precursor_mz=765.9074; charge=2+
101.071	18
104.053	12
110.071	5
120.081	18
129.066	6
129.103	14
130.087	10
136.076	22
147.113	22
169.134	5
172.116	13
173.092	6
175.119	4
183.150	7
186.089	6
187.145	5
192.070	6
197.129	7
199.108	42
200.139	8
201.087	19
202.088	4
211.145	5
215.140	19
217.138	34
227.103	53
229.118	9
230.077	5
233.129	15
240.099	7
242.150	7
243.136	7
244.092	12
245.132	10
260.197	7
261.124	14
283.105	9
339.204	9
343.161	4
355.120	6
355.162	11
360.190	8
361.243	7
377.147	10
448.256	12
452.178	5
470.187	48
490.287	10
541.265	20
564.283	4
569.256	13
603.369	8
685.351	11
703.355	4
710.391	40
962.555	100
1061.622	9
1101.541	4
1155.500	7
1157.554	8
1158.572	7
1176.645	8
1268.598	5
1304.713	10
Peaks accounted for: 147.113 = y1 +K | 260.197 = y2 +I | 361.243 = y3 +T | 490.287 = y4 +E | 603.369 = y5 +L | 962.555 = y8 +PYV | 1061.622 = y9 +V | 1176.645 = y10 +D | 1304.713 = y11 +Q | 227.103 = b2 +PE | 355.162 = b3 +Q | 470.187 = b4 +D | 569.256 = b5 +V | 129.103 = y1-18 | 130.087 = y1-17 | 452.178 = b4-18 | 199.108 = a2 | 541.265 = a5 | 169.134 = int(VP-28) | 187.145 = int(TI-28) | 197.129 = int(VP) | 215.140 = int(TI) | 233.129 = int(PY-28) | 243.136 = int(LE) | 244.092 = int(QD) | 261.124 = int(PY) | 343.161 = int(QDV) | 360.190 = int(VPY) | 101.071 = immonium Q | 136.076 = immonium Y
Likeliest peptide: PEQDVPYVLETIK [very strong]
Modifications: none | Theoretical neutral mass: 1529.7977 Da | Explained intensity: 62% | Cleavages seen: 9 of 12 | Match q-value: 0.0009 | Protein's organism: Bacillus subtilis | Precursor neutral mass: 1529.800 Da | Specificity: one end was not made by the enzyme | Residues the ladder does not order: P1-E2, P6-V8

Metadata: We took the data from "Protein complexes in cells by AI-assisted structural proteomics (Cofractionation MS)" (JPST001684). Origin (species): Bacillus subtilis subsp. subtilis str. 168. The sample: strain: 168. For digestion, trypsin was used. The mass spectrometer was Q Exactive.